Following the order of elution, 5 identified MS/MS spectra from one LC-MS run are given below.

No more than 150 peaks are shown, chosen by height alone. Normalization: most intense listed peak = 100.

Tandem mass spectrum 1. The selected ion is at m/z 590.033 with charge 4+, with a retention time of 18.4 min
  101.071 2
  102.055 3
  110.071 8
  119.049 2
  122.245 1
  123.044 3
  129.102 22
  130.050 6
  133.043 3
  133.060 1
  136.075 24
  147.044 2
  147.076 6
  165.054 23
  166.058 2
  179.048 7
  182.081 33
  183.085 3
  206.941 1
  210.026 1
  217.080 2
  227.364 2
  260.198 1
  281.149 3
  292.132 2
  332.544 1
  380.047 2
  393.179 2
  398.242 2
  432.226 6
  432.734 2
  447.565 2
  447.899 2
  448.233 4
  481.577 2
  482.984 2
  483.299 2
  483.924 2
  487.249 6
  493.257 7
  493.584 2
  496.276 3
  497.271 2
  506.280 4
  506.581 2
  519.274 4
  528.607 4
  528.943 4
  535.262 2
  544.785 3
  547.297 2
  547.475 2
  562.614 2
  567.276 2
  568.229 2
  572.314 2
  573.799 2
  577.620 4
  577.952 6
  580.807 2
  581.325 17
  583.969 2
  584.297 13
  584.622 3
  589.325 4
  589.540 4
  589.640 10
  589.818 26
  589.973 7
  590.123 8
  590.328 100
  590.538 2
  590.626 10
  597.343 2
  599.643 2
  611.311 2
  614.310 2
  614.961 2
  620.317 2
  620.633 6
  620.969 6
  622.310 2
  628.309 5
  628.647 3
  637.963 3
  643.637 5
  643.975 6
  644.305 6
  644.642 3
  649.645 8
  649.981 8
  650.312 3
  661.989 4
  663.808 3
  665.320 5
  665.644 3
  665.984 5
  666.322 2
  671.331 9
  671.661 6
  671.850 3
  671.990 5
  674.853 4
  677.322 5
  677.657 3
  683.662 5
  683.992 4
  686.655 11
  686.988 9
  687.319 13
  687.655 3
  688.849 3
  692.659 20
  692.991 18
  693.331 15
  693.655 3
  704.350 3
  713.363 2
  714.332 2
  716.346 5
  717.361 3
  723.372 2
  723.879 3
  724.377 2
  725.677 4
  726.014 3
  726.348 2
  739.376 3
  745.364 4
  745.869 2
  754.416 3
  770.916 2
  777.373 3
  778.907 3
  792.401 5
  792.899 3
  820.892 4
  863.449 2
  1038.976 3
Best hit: RVQVNHEKNQNVHM[+15.9949]ESEVY as its M+1 isotope, 98%
Molecular formula: C98H154N32O34S
Taxon: Homo sapiens
Observed mass: 2356.103 Da (M+1 peak)
Explained peaks: 101.07 (imm Q), 102.06 (imm E), 110.07 (imm H), 136.08 (imm Y), 182.08 (y1), 183.09 (y1+i), 281.15 (y2), 432.23 (b7(2+)), 483.30 (b4), 496.28 (b8(2+)), 528.61 (b13(3+)), 528.94 (b13(3+)+i), 544.79 (b9-NH3(2+)), 577.62 (b14(3+)), 577.95 (b14(3+)+i), 597.34 (b5), 620.63 (b15(3+)), 620.97 (b15(3+)+i), 649.65 (b16(3+)), 649.98 (b16(3+)+i), 650.31 (b16(3+)+2i), 692.66 (b17(3+)), 692.99 (b17(3+)+i), 693.33 (b17(3+)+2i), 723.88 (b12(2+)), 724.38 (b12(2+)+i), 725.68 (b18(3+)), 726.01 (b18(3+)+i), 726.35 (b18(3+)+2i), 792.40 (b13(2+)), 792.90 (b13(2+)+i), 863.45 (b7)

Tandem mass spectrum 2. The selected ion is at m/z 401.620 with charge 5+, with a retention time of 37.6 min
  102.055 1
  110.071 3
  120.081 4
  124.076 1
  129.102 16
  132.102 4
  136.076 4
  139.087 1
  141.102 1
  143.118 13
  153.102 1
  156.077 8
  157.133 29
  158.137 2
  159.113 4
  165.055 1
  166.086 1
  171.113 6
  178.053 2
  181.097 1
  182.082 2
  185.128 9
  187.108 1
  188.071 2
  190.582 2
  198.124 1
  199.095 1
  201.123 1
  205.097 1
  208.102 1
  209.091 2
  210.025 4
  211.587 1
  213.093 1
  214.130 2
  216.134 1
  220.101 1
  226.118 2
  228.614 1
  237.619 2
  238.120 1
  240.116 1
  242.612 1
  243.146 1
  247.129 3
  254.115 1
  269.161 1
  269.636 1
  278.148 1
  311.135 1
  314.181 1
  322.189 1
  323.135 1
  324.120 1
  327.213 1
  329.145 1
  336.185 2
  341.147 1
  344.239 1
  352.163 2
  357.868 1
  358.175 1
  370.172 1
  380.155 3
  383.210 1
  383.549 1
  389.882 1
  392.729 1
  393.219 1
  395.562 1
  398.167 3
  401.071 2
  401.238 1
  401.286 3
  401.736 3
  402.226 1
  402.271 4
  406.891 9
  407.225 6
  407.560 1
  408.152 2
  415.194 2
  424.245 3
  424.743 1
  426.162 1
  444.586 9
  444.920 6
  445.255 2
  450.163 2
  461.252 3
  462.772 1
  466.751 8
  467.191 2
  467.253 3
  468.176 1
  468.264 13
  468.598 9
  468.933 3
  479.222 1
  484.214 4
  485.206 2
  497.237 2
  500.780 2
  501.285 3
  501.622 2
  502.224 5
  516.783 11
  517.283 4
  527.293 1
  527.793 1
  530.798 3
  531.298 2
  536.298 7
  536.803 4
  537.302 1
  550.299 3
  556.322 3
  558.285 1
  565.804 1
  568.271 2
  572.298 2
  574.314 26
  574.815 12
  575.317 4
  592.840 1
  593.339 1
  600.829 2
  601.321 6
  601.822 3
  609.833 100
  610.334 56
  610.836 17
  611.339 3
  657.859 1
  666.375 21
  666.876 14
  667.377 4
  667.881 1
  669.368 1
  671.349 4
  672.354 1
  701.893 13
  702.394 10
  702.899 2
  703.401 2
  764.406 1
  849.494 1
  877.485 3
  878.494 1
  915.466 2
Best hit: NKDGSVAIASKPREVREF as its M+1 isotope, 99%
Molecular formula: C86H143N27O28
Taxon: Homo sapiens
Observed mass: 2003.064 Da (M+1 peak)
Explained peaks: 102.06 (imm E), 120.08 (imm F), 143.12 (int(VA-CO)), 157.13 (int(AI-CO)), 158.14 (int(AI-CO)+i), 159.11 (int(SV-CO)), 166.09 (y1), 171.11 (int(VA)), 185.13 (int(AI)), 187.11 (int(SV)), 198.12 (int(SK-H2O)), 199.10 (b4-H2O(2+)), 208.10 (b4(2+)), 216.13 (int(SK)), 226.12 (y3(2+)), 242.61 (b5-H2O(2+)), 243.15 (b2), 341.15 (b3-NH3), 357.87 (b11(3+)), 358.18 (b3), 383.21 (y9(3+)), 398.17 (b4-NH3), 406.89 (y10(3+)), 407.23 (y10(3+)+i), 407.56 (y10(3+)+2i), 415.19 (b4), 444.59 (y11(3+)), 444.92 (y11(3+)+i), 445.26 (y11(3+)+2i), 466.75 (y7(2+)), 467.25 (y7(2+)+i), 468.26 (y12(3+)), 468.60 (y12(3+)+i), 468.93 (y12(3+)+2i), 484.21 (b5-H2O), 501.29 (y13(3+)), 501.62 (y13(3+)+i), 502.22 (b5), 527.29 (b11-H2O(2+)), 527.79 (b11-H2O(2+)+i), 530.80 (y8(2+)), 531.30 (y8(2+)+i), 536.30 (b11(2+)), 536.80 (b11(2+)+i), 537.30 (b11(2+)+2i), 550.30 (y4), 565.80 (y9-NH3(2+)), 574.31 (y9(2+)), 574.82 (y9(2+)+i), 575.32 (y9(2+)+2i), 600.83 (y10-H2O(2+)), 601.32 (y10-NH3(2+)), 601.82 (y10-NH3(2+)+i), 609.83 (y10(2+)), 610.33 (y10(2+)+i), 610.84 (y10(2+)+2i), 611.34 (y10(2+)+3i), 657.86 (y11-NH3(2+)), 666.38 (y11(2+)), 666.88 (y11(2+)+i), 667.38 (y11(2+)+2i), 667.88 (y11(2+)+3i), 701.89 (y12(2+)), 702.39 (y12(2+)+i), 702.90 (y12(2+)+2i), 703.40 (y12(2+)+3i), 915.47 (y7-NH3)

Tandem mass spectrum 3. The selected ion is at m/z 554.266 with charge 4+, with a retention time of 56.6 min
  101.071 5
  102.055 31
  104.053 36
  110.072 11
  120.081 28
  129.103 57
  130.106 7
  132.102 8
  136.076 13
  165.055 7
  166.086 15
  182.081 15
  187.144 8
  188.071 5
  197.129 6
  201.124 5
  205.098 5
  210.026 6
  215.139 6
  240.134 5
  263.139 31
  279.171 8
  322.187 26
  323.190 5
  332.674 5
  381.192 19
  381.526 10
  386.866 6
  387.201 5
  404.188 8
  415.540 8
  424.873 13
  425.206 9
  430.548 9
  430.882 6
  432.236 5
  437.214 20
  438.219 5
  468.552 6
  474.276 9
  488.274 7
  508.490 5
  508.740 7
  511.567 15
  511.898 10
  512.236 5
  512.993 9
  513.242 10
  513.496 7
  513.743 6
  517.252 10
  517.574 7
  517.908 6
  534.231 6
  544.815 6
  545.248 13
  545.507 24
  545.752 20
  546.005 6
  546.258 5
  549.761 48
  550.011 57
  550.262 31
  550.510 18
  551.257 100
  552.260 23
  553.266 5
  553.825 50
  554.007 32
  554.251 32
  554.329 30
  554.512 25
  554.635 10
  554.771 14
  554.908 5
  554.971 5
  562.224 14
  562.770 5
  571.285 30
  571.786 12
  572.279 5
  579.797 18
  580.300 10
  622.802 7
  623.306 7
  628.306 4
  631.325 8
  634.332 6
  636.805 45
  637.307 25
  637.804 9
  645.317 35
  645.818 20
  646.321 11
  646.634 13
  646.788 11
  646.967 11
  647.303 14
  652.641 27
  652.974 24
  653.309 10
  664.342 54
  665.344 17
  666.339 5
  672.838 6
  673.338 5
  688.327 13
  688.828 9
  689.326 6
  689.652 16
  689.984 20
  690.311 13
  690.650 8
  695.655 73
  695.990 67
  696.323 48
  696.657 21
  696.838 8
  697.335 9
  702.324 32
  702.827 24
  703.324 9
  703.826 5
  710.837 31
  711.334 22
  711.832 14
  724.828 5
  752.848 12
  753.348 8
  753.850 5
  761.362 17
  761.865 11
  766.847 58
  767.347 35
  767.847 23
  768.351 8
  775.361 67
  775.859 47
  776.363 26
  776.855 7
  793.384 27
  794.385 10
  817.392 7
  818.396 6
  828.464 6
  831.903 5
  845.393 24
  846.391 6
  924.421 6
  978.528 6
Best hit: KETRASERAEMMELNDRF as its M+1 isotope, 99%
Molecular formula: C90H149N29O32S2
Taxon: Homo sapiens
Observed mass: 2213.035 Da (M+1 peak)
Explained peaks: 102.06 (imm E), 104.05 (imm M), 120.08 (imm F), 166.09 (y1), 240.13 (b2-H2O), 322.19 (y2), 323.19 (y2+i), 332.67 (y5(2+)), 386.87 (b10(3+)), 387.20 (int(ETR)), 430.55 (b11(3+)), 430.88 (b11(3+)+i), 437.21 (y3), 438.22 (y3+i), 534.23 (y4-NH3), 549.76 (parent-NH3(4+)), 550.01 (parent-NH3(4+)+i), 550.26 (parent-NH3(4+)+2i), 550.51 (parent-NH3(4+)+3i), 551.26 (y4), 552.26 (y4+i), 553.27 (y4+2i), 571.29 (b10-NH3(2+)), 571.79 (b10-NH3(2+)+i), 579.80 (b10(2+)), 580.30 (b10(2+)+i), 636.81 (b11-NH3(2+)), 637.31 (b11-NH3(2+)+i), 637.80 (b11-NH3(2+)+2i), 645.32 (b11(2+)), 645.82 (b11(2+)+i), 646.32 (b11(2+)+2i), 652.64 (y16(3+)), 652.97 (y16(3+)+i), 653.31 (y16(3+)+2i), 664.34 (y5), 665.34 (y5+i), 695.66 (y17(3+)), 695.99 (y17(3+)+i), 696.32 (y17(3+)+2i), 696.66 (y17(3+)+3i), 702.32 (b12-NH3(2+)), 702.83 (b12-NH3(2+)+i), 703.32 (b12-NH3(2+)+2i), 703.83 (b12-NH3(2+)+3i), 710.84 (b12(2+)), 711.33 (b12(2+)+i), 711.83 (b12(2+)+2i), 766.85 (b13-NH3(2+)), 767.35 (b13-NH3(2+)+i), 767.85 (b13-NH3(2+)+2i), 768.35 (b13-NH3(2+)+3i), 775.36 (b13(2+)), 775.86 (b13(2+)+i), 776.36 (b13(2+)+2i), 793.38 (y6), 794.39 (y6+i), 831.90 (b14(2+)), 924.42 (y7)

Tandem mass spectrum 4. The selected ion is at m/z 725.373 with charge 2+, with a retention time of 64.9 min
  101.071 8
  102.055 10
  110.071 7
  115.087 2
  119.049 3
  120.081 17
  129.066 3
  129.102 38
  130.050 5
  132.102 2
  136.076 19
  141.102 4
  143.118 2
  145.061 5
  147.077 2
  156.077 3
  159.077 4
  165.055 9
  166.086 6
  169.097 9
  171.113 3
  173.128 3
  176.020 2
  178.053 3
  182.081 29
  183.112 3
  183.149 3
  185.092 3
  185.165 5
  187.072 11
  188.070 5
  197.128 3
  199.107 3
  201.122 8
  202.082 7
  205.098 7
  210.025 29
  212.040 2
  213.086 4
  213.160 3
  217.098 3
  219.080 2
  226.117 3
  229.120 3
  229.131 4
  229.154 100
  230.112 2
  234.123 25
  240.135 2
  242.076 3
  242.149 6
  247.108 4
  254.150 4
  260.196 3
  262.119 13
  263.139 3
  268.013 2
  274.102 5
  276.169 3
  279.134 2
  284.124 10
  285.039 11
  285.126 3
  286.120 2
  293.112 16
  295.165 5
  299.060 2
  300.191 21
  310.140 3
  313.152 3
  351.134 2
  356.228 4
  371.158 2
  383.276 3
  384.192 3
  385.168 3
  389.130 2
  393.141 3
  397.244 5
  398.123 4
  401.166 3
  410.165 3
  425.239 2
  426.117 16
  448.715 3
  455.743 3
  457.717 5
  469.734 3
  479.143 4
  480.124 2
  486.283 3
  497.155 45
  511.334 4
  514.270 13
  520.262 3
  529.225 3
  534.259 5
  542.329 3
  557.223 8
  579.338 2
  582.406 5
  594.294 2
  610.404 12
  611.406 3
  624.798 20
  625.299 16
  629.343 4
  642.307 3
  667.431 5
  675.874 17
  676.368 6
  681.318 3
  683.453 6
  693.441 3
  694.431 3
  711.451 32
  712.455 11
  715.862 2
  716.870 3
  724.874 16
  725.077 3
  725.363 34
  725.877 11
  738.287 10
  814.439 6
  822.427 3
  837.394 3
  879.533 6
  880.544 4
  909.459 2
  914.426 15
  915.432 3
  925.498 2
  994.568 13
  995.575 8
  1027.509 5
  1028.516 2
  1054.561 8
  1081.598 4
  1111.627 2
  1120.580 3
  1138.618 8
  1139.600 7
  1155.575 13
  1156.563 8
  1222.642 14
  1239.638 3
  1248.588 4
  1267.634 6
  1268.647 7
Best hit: RLLQVTPADSGEY as its M+1 isotope, 99%
Molecular formula: C63H101N17O22
Taxon: Homo sapiens
Observed mass: 1448.731 Da (M+1 peak)
Explained peaks: 101.07 (imm Q), 102.06 (imm E), 136.08 (imm Y), 182.08 (y1), 293.11 (y2-H2O), 356.23 (b6(2+)), 383.28 (b3), 511.33 (b4), 582.41 (a5), 610.40 (b5), 611.41 (b5+i), 683.45 (a6), 693.44 (b6-H2O), 694.43 (b6-NH3), 711.45 (b6), 712.46 (b6+i), 715.86 (parent-H2O(2+)), 724.87 (parent(2+)), 738.29 (y7), 879.53 (b8), 880.54 (b8+i), 994.57 (b9), 995.58 (b9+i), 1081.60 (b10), 1138.62 (b11)

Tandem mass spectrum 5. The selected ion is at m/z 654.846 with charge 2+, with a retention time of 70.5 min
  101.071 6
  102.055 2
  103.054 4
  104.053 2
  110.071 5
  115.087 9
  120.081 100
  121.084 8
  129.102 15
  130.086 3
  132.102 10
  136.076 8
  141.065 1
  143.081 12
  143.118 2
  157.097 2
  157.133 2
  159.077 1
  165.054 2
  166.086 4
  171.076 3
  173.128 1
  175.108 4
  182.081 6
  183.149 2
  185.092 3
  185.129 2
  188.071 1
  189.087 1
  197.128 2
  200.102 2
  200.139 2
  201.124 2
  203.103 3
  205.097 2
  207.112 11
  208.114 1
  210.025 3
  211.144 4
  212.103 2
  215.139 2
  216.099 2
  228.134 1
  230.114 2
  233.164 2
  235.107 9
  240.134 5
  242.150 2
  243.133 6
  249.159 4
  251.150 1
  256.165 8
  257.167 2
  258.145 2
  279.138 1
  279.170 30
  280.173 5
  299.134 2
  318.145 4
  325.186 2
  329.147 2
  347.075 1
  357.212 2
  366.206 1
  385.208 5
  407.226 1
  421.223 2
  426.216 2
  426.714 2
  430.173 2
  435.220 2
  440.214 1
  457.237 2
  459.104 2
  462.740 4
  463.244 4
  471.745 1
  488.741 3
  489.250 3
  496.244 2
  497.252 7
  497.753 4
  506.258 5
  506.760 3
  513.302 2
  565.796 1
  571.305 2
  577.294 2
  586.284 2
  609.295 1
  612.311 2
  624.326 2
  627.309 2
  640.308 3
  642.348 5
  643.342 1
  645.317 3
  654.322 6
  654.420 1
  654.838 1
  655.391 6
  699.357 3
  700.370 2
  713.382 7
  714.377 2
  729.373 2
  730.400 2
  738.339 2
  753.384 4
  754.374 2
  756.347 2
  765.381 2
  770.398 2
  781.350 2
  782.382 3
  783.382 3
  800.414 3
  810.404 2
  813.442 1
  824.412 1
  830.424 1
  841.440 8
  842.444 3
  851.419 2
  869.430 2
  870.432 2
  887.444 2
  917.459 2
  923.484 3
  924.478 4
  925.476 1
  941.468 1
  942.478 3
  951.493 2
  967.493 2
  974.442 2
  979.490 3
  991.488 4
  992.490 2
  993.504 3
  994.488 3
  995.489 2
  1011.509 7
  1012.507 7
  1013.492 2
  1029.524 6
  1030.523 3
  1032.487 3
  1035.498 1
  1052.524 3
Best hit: AALEKEAQTSFL as its M+1 isotope, 99%
Molecular formula: C58H94N14O20
Taxon: Homo sapiens
Observed mass: 1307.677 Da (M+1 peak)
Explained peaks: 101.07 (imm Q), 102.06 (imm E), 115.09 (a2), 120.08 (imm F), 121.08 (imm F+i), 132.10 (y1), 143.08 (b2), 157.13 (int(AL-CO)), 171.08 (int(TS-H2O)), 185.13 (int(AL)), 189.09 (int(TS)), 200.10 (int(AQ)), 207.11 (int(SF-CO)), 208.11 (int(SF-CO)+i), 212.10 (int(QT-H2O)), 215.14 (int(LE-CO)), 230.11 (int(QT)), 235.11 (int(SF)), 240.13 (int(EK-H2O)), 243.13 (int(LE)), 256.17 (b3), 257.17 (b3+i), 258.15 (int(EK)), 279.17 (y2), 280.17 (y2+i), 329.15 (int(EAQ)), 357.21 (a4), 366.21 (y3), 385.21 (b4), 421.22 (b8(2+)), 457.24 (int(KEAQ)), 462.74 (b9-H2O(2+)), 463.24 (b9-H2O(2+)+i), 471.75 (b9(2+)), 506.26 (b10-H2O(2+)), 506.76 (b10-H2O(2+)+i), 513.30 (b5), 577.29 (y5-H2O), 642.35 (b6), 713.38 (b7), 813.44 (a8), 824.41 (b8-NH3), 841.44 (b8), 842.44 (b8+i), 923.48 (y8), 924.48 (b9-H2O), 925.48 (b9-H2O+i), 1011.51 (b10-H2O), 1012.51 (b10-H2O+i), 1029.52 (b10), 1030.52 (b10+i), 1035.50 (y9-NH3), 1052.52 (y9)

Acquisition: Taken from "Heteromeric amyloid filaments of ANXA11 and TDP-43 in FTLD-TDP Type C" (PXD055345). Organism(s): Homo sapiens. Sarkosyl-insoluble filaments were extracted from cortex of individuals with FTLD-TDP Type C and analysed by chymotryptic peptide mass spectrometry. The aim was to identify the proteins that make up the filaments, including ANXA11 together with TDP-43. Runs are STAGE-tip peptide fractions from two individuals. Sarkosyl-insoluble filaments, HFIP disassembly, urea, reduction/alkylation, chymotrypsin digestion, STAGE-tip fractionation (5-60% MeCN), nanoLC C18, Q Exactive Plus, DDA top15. Digestion enzyme: chymotrypsin. The instrument in this experiment was Q Exactive Plus; ions were fragmented by HCD.